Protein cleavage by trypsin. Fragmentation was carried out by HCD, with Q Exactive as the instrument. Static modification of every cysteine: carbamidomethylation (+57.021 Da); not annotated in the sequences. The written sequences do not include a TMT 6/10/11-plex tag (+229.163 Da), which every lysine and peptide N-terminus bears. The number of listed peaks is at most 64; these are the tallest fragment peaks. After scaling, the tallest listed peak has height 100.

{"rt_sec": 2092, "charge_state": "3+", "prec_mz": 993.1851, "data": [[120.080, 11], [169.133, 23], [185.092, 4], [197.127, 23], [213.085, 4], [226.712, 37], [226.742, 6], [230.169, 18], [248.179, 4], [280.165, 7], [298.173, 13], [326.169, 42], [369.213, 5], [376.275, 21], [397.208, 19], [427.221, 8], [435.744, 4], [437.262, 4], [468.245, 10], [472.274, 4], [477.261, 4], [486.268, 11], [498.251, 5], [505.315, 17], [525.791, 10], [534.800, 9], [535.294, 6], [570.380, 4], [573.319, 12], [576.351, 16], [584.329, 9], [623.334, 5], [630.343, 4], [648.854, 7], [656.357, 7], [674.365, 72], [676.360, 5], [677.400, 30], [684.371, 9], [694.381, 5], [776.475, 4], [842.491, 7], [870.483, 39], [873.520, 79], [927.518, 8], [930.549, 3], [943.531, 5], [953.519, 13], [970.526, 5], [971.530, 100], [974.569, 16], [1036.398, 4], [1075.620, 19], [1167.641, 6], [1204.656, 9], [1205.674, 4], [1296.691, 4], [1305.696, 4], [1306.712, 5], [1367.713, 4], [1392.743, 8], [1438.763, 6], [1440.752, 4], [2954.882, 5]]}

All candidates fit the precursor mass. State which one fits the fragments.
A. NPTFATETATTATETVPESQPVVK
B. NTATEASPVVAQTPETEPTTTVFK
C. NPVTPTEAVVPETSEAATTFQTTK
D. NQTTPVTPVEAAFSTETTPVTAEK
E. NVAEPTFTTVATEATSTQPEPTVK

D

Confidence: 90%
Peak identities:
m/z 120.080: imm F
m/z 169.133: int PV-CO
m/z 197.127: int PV
m/z 230.169: intact tag
m/z 280.165: y(3)-NH3 2+
m/z 298.173: int TPV
m/z 326.169: int PVE
m/z 369.213: int PVTA
m/z 376.275: y(1)
m/z 397.208: int PVEA
m/z 427.221: int TPVE
m/z 437.262: y(6) 2+
m/z 468.245: int PVEAA
m/z 472.274: b(2)
m/z 498.251: int PVTAE
m/z 505.315: y(2)
m/z 573.319: b(3)
m/z 576.351: y(3)
m/z 623.334: int PVTPVE
m/z 656.357: b(4)-H2O
m/z 674.365: b(4)
m/z 677.400: y(4)
m/z 776.475: y(5)
m/z 842.491: a(6)
m/z 870.483: b(6)
m/z 873.520: y(6)
m/z 943.531: a(7)
m/z 953.519: b(7)-H2O
m/z 971.530: b(7)
m/z 974.569: y(7)
m/z 1075.620: y(8)
m/z 1167.641: b(9)
m/z 1204.656: y(9)
m/z 1205.674: y(9) M+1
m/z 1296.691: b(10)
m/z 1305.696: y(10)
m/z 1306.712: y(10) M+1
m/z 1367.713: b(11)
m/z 1392.743: y(11)
m/z 1438.763: b(12)